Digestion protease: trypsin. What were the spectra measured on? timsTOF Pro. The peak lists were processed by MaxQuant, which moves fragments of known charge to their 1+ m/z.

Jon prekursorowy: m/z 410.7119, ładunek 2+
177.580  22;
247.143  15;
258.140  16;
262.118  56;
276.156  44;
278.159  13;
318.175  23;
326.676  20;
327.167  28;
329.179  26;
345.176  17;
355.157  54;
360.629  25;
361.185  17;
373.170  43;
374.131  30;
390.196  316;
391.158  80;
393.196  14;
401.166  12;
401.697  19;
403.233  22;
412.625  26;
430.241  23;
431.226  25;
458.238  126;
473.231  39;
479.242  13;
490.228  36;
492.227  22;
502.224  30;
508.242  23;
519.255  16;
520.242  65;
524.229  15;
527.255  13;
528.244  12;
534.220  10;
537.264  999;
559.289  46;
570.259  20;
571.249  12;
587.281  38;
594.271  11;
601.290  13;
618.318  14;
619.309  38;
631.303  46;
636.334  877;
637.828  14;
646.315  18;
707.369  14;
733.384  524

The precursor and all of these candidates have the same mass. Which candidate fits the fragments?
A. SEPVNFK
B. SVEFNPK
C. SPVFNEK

Answer: C

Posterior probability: 0.99
Peak labels: {"247.14": "int(VF)", "258.14": "y2-H2O", "262.12": "int(FN)", "276.16": "y2", "361.19": "int(VFN)", "373.17": "y3-NH3", "390.20": "y3", "391.16": "int(FNE)", "403.23": "a4", "431.23": "b4", "458.24": "int(PVFN)", "490.23": "int(VFNE)", "519.26": "y4-H2O", "520.24": "y4-NH3", "527.26": "b5-H2O", "528.24": "b5-NH3", "537.26": "y4", "587.28": "int(PVFNE)", "618.32": "y5-H2O", "619.31": "y5-NH3", "636.33": "y5", "733.38": "y6"}